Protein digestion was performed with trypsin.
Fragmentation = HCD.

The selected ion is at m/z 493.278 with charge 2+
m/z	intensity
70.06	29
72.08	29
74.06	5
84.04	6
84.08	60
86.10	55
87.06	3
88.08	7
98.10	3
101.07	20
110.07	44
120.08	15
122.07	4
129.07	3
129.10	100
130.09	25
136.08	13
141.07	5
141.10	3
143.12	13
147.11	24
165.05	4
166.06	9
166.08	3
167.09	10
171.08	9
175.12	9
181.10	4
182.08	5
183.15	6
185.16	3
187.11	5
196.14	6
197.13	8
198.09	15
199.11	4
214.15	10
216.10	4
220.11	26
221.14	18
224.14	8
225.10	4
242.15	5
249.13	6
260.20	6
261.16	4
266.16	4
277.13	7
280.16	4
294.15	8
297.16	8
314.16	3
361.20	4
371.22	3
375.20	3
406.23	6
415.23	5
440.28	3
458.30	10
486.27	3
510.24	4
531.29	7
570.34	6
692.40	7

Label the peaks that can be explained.
147.11 y1 | 260.20 y2 | 458.30 y4 | 692.40 y6 | 415.23 y7^2 | 294.15 b2 | 130.09 y1-NH3 | 440.28 y4-H2O | 221.14 y4-NH3^2 | 406.23 y7-H2O^2 | 510.24 b4-H2O | 129.10 a1 | 266.16 a2 | 181.10 int PT-H2O | 199.11 int PT | 225.10 int HS | 70.06 imm P | 72.08 imm V | 74.06 imm T | 84.08 imm K-NH3 | 86.10 imm L/I | 110.07 imm H | 120.08 imm F

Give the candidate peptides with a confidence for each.
[+57.0215]-VHSFPTLK (prob. 0.85) / none of these (prob. 0.15)